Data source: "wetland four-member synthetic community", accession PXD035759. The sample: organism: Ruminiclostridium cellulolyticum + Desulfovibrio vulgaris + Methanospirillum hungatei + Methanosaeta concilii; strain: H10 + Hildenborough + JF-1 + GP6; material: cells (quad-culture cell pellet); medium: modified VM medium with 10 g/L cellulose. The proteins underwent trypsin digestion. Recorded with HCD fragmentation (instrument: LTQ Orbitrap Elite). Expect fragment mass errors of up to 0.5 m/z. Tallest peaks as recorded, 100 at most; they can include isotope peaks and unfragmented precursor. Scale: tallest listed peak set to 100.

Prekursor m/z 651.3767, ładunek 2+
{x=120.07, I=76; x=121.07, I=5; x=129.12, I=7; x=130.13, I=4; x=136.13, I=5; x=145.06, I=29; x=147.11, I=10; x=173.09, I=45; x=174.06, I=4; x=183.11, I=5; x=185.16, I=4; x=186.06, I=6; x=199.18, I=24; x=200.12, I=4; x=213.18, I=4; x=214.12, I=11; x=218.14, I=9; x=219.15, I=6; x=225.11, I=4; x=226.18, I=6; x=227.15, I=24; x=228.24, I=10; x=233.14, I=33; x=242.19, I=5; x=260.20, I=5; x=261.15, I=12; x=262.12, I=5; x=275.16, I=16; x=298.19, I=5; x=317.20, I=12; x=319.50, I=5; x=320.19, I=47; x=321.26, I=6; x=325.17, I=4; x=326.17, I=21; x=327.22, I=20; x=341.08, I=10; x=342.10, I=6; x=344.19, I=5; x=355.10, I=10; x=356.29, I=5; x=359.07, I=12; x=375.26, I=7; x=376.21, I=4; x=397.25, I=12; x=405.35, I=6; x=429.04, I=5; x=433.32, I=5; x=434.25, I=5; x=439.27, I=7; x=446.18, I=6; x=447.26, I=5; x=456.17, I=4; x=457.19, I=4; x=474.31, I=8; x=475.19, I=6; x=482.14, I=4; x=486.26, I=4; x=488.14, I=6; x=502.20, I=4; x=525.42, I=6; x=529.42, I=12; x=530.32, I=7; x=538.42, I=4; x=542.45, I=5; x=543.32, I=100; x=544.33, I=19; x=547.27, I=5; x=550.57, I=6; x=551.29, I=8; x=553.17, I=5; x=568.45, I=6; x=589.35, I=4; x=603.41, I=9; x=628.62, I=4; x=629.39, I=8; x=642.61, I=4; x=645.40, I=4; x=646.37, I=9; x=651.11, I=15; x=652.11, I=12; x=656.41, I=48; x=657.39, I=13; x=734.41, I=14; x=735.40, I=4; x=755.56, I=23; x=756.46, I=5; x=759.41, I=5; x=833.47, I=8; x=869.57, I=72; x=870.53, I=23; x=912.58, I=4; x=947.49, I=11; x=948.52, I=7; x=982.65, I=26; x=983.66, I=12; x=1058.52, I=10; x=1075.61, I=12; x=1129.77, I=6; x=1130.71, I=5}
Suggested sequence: TAFINVIPEVAK
Estimated confidence: 99%
Modifications: none
Mass error: -0.2 ppm
Share of listed intensity explained: 53%
Backbone bonds with an ion: 9 of 11
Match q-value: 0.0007
Organism: Ruminiclostridium cellulolyticum
Specificity: one end was not made by the enzyme
Annotated peaks:
120.07,F immonium
129.12,y1-H2O
145.06,a2
147.11,y1
173.09,b2
218.14,y2
317.20,y3
320.19,b3
405.35,a4
433.32,b4
525.42,y5-H2O
529.42,b5-H2O
543.32,y5
544.33,y5 M+1
547.27,b5
629.39,b6-NH3
646.37,b6
656.41,y6
657.39,y6 M+1
755.56,y7
756.46,y7 M+1
759.41,b7
869.57,y8
870.53,y8 M+1
982.65,y9
983.66,y9 M+1
1129.77,y10
1130.71,y10 M+1